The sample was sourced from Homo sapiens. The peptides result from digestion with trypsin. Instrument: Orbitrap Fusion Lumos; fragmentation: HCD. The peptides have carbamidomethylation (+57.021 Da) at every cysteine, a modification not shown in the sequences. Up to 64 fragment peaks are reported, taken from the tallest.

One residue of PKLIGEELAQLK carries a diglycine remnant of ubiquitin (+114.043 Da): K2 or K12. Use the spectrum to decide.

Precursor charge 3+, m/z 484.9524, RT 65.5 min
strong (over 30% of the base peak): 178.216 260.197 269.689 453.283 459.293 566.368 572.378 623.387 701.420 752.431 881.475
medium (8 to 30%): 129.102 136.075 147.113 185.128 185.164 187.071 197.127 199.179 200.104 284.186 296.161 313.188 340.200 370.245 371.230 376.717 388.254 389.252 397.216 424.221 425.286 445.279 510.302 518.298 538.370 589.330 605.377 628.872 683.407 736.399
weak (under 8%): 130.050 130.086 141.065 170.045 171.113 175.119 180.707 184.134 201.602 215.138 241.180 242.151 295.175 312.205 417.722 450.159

Modification site K2, peptide PK(+114.04)LIGEELAQLK. Modification at K2 explains y4 at 459.293, y5 at 572.378 and y6 at 701.420; modification at K12 does not.

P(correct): 99%
Marked peaks:
129.102 → y1-18
130.086 → y1-17
147.113 → y1
171.113 → internal IG
185.128 → internal LA
187.071 → internal GE
200.104 → internal AQ
242.151 → internal QL
260.197 → y2
312.205 → a2
313.188 → internal LAQ
340.200 → b2
370.245 → y3-18
371.230 → y3-17
376.717 → b6^2
388.254 → y3
425.286 → a3
453.283 → b3
459.293 → y4
538.370 → a4
566.368 → b4
572.378 → y5
605.377 → b5-18
623.387 → b5
683.407 → y6-18
701.420 → y6
752.431 → b6
881.475 → b7